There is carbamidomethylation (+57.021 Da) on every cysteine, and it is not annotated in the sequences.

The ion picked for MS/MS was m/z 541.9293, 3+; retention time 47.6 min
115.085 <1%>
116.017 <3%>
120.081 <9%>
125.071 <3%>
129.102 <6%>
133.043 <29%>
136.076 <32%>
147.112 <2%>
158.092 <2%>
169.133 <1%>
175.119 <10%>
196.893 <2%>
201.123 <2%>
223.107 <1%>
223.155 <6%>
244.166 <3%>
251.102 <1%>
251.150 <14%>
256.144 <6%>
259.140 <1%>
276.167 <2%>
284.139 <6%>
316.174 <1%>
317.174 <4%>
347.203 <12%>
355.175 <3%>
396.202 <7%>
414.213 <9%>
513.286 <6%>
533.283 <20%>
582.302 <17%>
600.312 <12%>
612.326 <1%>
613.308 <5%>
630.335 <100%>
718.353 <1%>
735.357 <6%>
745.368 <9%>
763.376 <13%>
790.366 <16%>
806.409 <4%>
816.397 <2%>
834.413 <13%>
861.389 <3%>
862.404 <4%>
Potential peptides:
* HLYVSYACPWATR 99%
Modified residues: only the fixed ones | Formula: C75H106N20O19S | Calculated mass: 1622.7664 Da | Intensity explained: 86% | Cleavages seen: 11 of 12 | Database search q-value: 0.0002 | Protein's organism: Sordaria macrospora
Ions assigned:
630.335  y5
136.076  Y immonium
133.043  C(cam) immonium
533.283  y4
582.302  b5-18
790.366  y6
251.150  b2
834.413  b7
763.376  b6
600.312  b5
347.203  y3
175.119  y1
745.368  b6-18
414.213  b3
396.202  b3-18
284.139  int(PW)
256.144  int(PW-28)
223.155  a2
513.286  b4
613.308  y5-17
355.175  int(PWA)
276.167  y2
158.092  y1-17
816.397  b7-18
259.140  y2-17
223.107  int(SY-28)
612.326  y5-18
251.102  int(SY)

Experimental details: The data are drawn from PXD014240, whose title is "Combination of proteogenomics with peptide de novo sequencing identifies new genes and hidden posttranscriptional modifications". The sample was prepared from Sordaria macrospora. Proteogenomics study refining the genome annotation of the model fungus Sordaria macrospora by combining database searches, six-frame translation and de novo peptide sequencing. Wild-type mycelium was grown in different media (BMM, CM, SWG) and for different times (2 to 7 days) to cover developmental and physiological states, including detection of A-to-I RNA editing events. The sample: strain: R19027 (wild type); genotype: wild type; genome: PRJNA391581; material: mycelium; time: 7 days; medium: BMM liquid medium; method: trypsin digestion, pH 8. Peptides were generated by digestion with trypsin.